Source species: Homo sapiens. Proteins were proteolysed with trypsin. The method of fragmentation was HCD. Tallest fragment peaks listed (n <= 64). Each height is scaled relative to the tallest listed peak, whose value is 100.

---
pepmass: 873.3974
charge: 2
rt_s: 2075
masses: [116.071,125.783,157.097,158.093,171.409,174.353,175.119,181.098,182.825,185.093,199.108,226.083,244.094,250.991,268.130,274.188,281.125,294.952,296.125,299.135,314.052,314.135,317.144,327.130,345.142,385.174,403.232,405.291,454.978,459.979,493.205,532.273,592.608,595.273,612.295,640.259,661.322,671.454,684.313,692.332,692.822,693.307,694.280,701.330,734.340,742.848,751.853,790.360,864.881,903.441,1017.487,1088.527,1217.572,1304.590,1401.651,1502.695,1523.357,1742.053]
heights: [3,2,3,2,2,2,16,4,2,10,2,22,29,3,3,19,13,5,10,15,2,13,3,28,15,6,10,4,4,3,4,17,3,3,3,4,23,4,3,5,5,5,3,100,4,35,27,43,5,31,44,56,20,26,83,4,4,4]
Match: ENTPSEANLQ(deam)EEEVR
Chance of being right: 0.99
Modifications: deamidation on Q10 | Chemical formula: C70H112N20O32 | Precursor error: +2.9 ppm | Matched intensity: 87% | Bonds covered: 13 of 14 | Protein match: RNA-binding protein with multiple splicing (RBPMS, Q93062) | Location: 10-24 | Taxon: Homo sapiens | Order taken from the database: E1-N2
Matched peaks: 701.330 y12^2+, 1401.651 y12, 1088.527 y9, 1017.487 y8, 790.360 y6, 742.848 y13-H2O^2+, 903.441 y7, 244.094 b2, 327.130 b3-H2O, 751.853 y13^2+, 1304.590 y11, 661.322 y5, 226.083 b2-H2O, 1217.572 y10, 274.188 y2, 532.273 y4, 175.119 y1, 345.142 b3, 314.135 internal-PSE, 185.093 internal-PS, 403.232 y3, 296.125 internal-PSE-H2O, 385.174 internal-PSEA, 864.881 prec-NH3^2+, 692.822 y12-NH3^2+, 1502.695 y13, 640.259 b6-H2O, 181.098 internal-TP-H2O, 157.097 internal-PS-CO, 317.144 a3, 199.108 internal-TP, 158.093 y1-NH3